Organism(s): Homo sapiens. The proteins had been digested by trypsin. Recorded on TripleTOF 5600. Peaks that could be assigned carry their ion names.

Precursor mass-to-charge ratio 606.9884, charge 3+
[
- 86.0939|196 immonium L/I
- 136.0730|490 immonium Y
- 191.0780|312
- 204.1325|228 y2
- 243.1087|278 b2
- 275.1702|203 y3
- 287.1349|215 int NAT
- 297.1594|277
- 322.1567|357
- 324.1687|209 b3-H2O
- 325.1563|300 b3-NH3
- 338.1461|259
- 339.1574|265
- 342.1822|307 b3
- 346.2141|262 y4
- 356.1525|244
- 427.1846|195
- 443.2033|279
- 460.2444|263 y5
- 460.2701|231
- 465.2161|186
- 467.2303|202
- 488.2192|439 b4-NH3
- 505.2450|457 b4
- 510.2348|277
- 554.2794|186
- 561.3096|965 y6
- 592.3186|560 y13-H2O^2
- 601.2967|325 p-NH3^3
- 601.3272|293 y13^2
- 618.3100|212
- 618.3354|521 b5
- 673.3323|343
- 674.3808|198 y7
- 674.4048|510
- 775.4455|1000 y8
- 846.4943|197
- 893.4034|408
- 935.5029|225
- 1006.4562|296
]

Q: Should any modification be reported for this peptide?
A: Negative.

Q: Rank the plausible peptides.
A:
* QNVYIPGSNATLTNAAGK, probability 99%

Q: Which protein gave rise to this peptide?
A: Protocadherin gamma-A1 (PCDHGA1, Q9Y5H4), residues 892 to 909; the same sequence is also encoded elsewhere (other genes: 21).

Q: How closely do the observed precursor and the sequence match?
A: +8.9 ppm, based on a calculated m/z of 606.9830.

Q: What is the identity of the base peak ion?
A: The peak at m/z 775.4455 is y8: the last 8 residues (TLTNAAGK), charge 1+.